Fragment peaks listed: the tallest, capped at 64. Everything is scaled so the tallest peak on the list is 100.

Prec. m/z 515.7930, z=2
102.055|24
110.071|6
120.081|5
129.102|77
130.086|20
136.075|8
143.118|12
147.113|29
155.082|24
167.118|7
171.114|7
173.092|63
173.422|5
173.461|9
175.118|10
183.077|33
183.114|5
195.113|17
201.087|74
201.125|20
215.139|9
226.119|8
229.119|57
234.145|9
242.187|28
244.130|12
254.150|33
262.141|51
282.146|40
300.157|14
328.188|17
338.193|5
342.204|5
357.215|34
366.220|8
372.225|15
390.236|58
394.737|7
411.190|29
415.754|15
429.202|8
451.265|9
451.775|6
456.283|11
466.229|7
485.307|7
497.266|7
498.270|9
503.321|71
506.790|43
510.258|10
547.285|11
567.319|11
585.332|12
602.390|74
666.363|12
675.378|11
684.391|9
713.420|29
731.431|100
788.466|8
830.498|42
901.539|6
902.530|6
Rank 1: EAVEVLKDK
Certainty: firm
PTMs: none
Molecular formula: C45H79N11O16
Mass error: +0.8 ppm
Cleavages seen: 8 of 8
Neutral mass: 1029.571 Da
Peak annotations:
102.055|24 a1
110.071|6 ?
120.081|5 ?
129.102|77 y1-H2O
130.086|20 y1-NH3
136.075|8 ?
143.118|12 internal AV-CO
147.113|29 y1
155.082|24 ?
167.118|7 ?
171.114|7 internal AV
173.092|63 a2
173.422|5 ?
173.461|9 ?
175.118|10 ?
183.077|33 b2-H2O
183.114|5 ?
195.113|17 ?
201.087|74 b2
201.125|20 internal VE-CO
215.139|9 ?
226.119|8 ?
229.119|57 internal VE
234.145|9 ?
242.187|28 internal LK
244.130|12 y2-H2O
254.150|33 ?
262.141|51 y2
282.146|40 b3-H2O
300.157|14 b3
328.188|17 internal VEV
338.193|5 ?
342.204|5 internal EVL
357.215|34 y6-H2O++
366.220|8 y6++
372.225|15 y3-H2O
390.236|58 y3
394.737|7 ?
411.190|29 b4-H2O
415.754|15 y7++
429.202|8 b4
451.265|9 ?
451.775|6 ?
456.283|11 internal VLKD
466.229|7 ?
485.307|7 y4-H2O
497.266|7 ?
498.270|9 ?
503.321|71 y4
506.790|43 prec-H2O++
510.258|10 b5-H2O
547.285|11 ?
567.319|11 ?
585.332|12 ?
602.390|74 y5
666.363|12 ?
675.378|11 ?
684.391|9 ?
713.420|29 y6-H2O
731.431|100 y6
788.466|8 ?
830.498|42 y7
901.539|6 y8
902.530|6 ?

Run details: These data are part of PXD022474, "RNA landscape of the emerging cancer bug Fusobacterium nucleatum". Sample source (organism): Fusobacterium nucleatum subsp. nucleatum ATCC 23726. Recorded for this sample: strain: ATCC 23726. Protein cleavage by trypsin. The instrument in this experiment was Orbitrap Fusion; ions were fragmented by HCD.